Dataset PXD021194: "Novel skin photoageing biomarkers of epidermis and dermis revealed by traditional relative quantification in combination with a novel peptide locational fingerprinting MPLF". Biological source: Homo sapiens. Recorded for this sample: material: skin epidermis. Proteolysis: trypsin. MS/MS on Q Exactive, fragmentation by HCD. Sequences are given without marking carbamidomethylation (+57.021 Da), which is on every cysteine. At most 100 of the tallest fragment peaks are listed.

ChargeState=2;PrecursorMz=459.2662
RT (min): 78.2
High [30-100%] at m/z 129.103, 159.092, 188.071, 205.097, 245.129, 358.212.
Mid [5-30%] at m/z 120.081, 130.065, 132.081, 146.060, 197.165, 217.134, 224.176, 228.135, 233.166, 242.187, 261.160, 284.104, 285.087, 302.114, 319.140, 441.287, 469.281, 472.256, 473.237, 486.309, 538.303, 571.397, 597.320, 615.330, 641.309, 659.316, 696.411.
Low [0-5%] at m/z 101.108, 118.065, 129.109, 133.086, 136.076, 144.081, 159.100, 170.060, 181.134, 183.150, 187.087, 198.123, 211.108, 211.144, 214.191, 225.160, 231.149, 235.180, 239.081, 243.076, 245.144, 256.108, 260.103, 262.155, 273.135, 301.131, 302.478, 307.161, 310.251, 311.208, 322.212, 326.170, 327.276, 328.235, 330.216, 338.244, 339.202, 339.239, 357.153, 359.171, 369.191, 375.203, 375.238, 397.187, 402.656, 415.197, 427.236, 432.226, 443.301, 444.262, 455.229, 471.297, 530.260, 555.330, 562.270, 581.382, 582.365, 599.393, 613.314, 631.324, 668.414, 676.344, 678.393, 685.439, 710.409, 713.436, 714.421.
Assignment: KLPFLNW 0.75 / KIPFINW 0.20
Precursor neutral mass: 916.518 Da
Ion assignments (first sequence): immonium W 159.092; int LPF 358.212; y1 205.097; int PFLN 472.256; immonium F 120.081; y2-NH3 302.114; y2 319.140; b4 486.309; b2 242.187; b2-H2O 224.176; b4-NH3 469.281; b6-NH3 696.411; a5 571.397; y5-NH3 659.316; int FLN 375.203; a2 214.191; b5 599.393; y3-NH3 415.197; y5 676.344; int LPFL 471.297; b5-NH3 582.365; b3-NH3 322.212; b2-NH3 225.160; a6 685.439; a1 101.108; b6 713.436; y1-H2O 187.087; y2-H2O 301.131; y4-NH3 562.270; y3 432.226; b5-H2O 581.382; b3 339.239